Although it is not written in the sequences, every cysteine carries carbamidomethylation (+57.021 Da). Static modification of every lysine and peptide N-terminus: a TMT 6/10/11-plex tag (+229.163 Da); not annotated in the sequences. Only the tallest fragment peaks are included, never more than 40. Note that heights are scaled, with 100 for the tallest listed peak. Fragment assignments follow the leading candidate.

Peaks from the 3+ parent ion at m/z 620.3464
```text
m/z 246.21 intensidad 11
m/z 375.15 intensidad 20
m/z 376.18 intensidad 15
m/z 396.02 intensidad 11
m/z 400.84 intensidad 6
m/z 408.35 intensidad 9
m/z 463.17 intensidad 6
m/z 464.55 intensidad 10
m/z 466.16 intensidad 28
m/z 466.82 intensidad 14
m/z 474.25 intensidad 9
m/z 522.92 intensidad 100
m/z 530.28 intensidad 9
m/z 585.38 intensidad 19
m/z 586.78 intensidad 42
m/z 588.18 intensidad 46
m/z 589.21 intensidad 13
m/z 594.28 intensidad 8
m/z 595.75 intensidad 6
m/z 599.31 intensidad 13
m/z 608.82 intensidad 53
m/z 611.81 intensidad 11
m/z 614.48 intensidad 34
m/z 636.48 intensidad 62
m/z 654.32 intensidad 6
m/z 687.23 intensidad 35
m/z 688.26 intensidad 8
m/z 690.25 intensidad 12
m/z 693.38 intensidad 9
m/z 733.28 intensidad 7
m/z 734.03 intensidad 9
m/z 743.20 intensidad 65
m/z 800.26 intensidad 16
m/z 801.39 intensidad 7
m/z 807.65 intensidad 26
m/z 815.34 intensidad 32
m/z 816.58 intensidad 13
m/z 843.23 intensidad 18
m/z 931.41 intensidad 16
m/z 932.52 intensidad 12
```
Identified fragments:
246.21: y2
375.15: y3
474.25: y4
588.18: y5
687.23: y6
815.34: y7
408.35: y7^2
464.55: y8^2
530.28: y9^2
594.28: y10^2
800.26: b5
400.84: b5^2
931.41: b6
466.16: b6^2
522.92: b7^2
586.78: b8^2
636.48: b9^2
693.38: b10^2
743.20: b11^2
807.65: b12^2
843.23: b13^2
654.32: b4-H2O
734.03: b11-H2O^2
585.38: b3 or y10-H2O^2
614.48: prec-H2O^3
589.21: y5 M+1
688.26: y6 M+1
801.39: b5 M+1
932.52: b6 M+1
Candidates:
* ELISQMLQVNVEAR | almost certain
Modified residues: only the fixed ones; Elemental formula: C77[13C]4H140N21[15N]O25S; Mass error: -0.6 ppm; Share of listed intensity explained: 81%; Protein match: Serine/threonine-protein kinase DCLK2 (Dclk2, Q6PGN3); Protein positions: 625-638; Taxon: Mus musculus; Residues the ladder does not order: E1-S4

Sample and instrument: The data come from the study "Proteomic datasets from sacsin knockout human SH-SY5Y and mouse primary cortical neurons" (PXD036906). The sample was obtained from Mus musculus. The protease used was trypsin. MS2 fragmentation method: CID. Fragments were measured at unit resolution, so match them within 0.5 m/z.